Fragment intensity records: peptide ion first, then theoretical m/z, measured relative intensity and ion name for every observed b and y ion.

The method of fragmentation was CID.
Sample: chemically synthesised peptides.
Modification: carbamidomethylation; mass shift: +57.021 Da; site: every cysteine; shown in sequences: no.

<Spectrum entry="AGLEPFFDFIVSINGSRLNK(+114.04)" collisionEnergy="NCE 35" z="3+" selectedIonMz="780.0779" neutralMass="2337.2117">
<productMz>242.150 244.645 261.156 371.193 375.199 451.744 468.245 488.283 508.286 551.802 601.336 615.314 644.384 731.416 762.382 788.437 862.460 877.409 902.480 925.975 935.994 1015.564 1024.477 1039.539 1102.596 1105.584 1137.562 1201.665 1236.630 1314.749 1323.662 1461.817</productMz>
<h>19.0 3.0 14.0 100.0 15.0 6.0 4.0 13.0 6.0 13.0 11.0 8.0 8.0 36.0 20.0 17.0 17.0 3.0 33.0 6.0 14.0 7.0 5.0 38.0 16.0 16.0 7.0 7.0 5.0 1.0 2.0 2.0</h>
<label>"b3" "y3++" "y1" "b4" "y2" "y7++" "b5" "y3" "y8++" "y9++" "y10++" "b6" "y4" "y5" "b7" "y6" "y14++" "b8" "y7" "b17++" "y15++" "y8" "b9" "b19++" "y9" "y18++" "b10" "y10" "b11" "y11" "b12" "y12"</label>
</Spectrum>

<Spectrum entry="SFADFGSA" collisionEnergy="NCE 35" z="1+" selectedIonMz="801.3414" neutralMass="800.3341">
<productMz>235.108 306.145 381.177 421.172 496.204 567.241 568.240 625.262 712.294</productMz>
<h>2.0 1.0 9.0 7.0 10.0 18.0 51.0 40.0 100.0</h>
<label>"b2" "b3" "y4" "b4" "y5" "y6" "b5" "b6" "b7"</label>
</Spectrum>

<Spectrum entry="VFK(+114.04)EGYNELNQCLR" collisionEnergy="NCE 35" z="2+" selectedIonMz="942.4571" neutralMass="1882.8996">
<productMz>288.203 448.234 489.282 541.251 576.292 618.325 654.815 675.346 690.335 798.859 803.419 819.389 838.409 855.401 892.923 932.462 952.452 1046.505 1081.495 1194.579 1209.568 1266.590 1308.622 1395.632 1436.680 1596.711 1637.770 1709.795</productMz>
<h>5.0 30.0 45.0 1.0 42.0 23.0 1.0 9.0 87.0 1.0 51.0 78.0 31.0 1.0 18.0 25.0 5.0 67.0 17.0 32.0 25.0 100.0 15.0 81.0 13.0 4.0 5.0 11.0</h>
<label>"y2" "y3" "b3" "b8++" "y4" "b4" "b10++" "b5" "y5" "b12++" "y6" "y12++" "b6" "b13++" "y13++" "y7" "b7" "y8" "b8" "b9" "y9" "y10" "b10" "y11" "b11" "b12" "y12" "b13"</label>
</Spectrum>

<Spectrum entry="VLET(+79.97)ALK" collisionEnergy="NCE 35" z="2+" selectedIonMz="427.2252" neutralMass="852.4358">
<productMz>147.113 213.160 260.197 331.234 342.202 377.691 512.248 523.216 594.253 641.291 707.338 754.375</productMz>
<h>3.0 38.0 2.0 4.0 83.0 57.0 4.0 1.0 1.0 100.0 2.0 17.0</h>
<label>"y1" "b2" "y2" "y3" "b3" "y6++" "y4" "b4" "b5" "y5" "b6" "y6"</label>
</Spectrum>

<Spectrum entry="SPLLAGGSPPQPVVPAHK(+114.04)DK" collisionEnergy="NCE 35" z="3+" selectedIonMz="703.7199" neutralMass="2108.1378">
<productMz>252.642 298.176 321.172 356.690 405.217 411.260 454.751 482.297 504.278 539.319 552.812 596.340 616.841 641.337 665.367 683.372 712.374 713.894 757.410 780.425 785.920 803.441 809.426 814.431 849.950 877.478 906.492 908.495 924.510 963.034 982.023 1005.536 1007.563 1011.560 1104.616 1300.726</productMz>
<h>3.0 9.0 1.0 2.0 4.0 12.0 6.0 17.0 2.0 6.0 10.0 4.0 3.0 4.0 16.0 13.0 2.0 46.0 13.0 2.0 11.0 1.0 21.0 100.0 83.0 2.0 9.0 7.0 3.0 3.0 3.0 8.0 2.0 2.0 9.0 1.0</h>
<label>"y3++" "b3" "y4++" "y5++" "y6++" "b4" "y7++" "b5" "y3" "b6" "y9++" "b7" "y10++" "y4" "y11++" "b8" "y5" "y12++" "y13++" "b9" "y14++" "b17++" "y6" "y15++" "y16++" "b10" "y17++" "y7" "b18++" "y18++" "b19++" "b11" "y8" "y19++" "y9" "b14"</label>
</Spectrum>

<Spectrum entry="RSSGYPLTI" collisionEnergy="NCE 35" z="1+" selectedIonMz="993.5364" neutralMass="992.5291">
<productMz>331.172 388.194 443.286 551.257 606.350 648.310 750.403 761.394 837.435 862.442</productMz>
<h>5.0 16.0 33.0 45.0 6.0 6.0 2.0 28.0 8.0 100.0</h>
<label>"b3" "b4" "y4" "b5" "y5" "b6" "y7" "b7" "y8" "b8"</label>
</Spectrum>

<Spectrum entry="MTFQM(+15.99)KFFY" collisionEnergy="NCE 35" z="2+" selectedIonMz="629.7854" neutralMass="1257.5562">
<productMz>182.081 233.095 329.150 380.164 440.207 465.714 476.218 508.222 513.741 539.248 564.265 604.313 655.258 751.348 783.353 879.407 930.421 1026.475 1077.490 1127.523</productMz>
<h>7.8 5.6 44.4 2.2 2.2 22.2 3.3 8.9 35.5 100.0 6.7 10.0 8.9 16.7 11.1 11.1 65.6 14.4 47.8 3.3</h>
<label>"y1" "b2" "y2" "b3" "y6++" "b7++" "y3" "b4" "y7++" "b8++" "y8++" "y4" "b5" "y5" "b6" "y6" "b7" "y7" "b8" "y8"</label>
</Spectrum>

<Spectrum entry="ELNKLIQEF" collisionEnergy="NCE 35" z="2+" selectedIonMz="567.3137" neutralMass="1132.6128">
<productMz>166.086 243.134 295.129 299.682 356.224 357.177 389.229 420.253 423.187 446.250 484.774 485.272 502.792 536.271 598.356 649.356 711.440 777.451 839.499 891.493 968.541</productMz>
<h>20.0 11.4 21.4 1.4 2.9 5.7 1.4 5.7 100.0 8.6 87.2 35.7 2.9 45.7 11.4 22.9 65.7 8.6 45.7 18.6 40.0</h>
<label>"y1" "b2" "y2" "b5++" "b6++" "b3" "y6++" "b7++" "y3" "y7++" "b8++" "b4" "y8++" "y4" "b5" "y5" "b6" "y6" "b7" "y7" "b8"</label>
</Spectrum>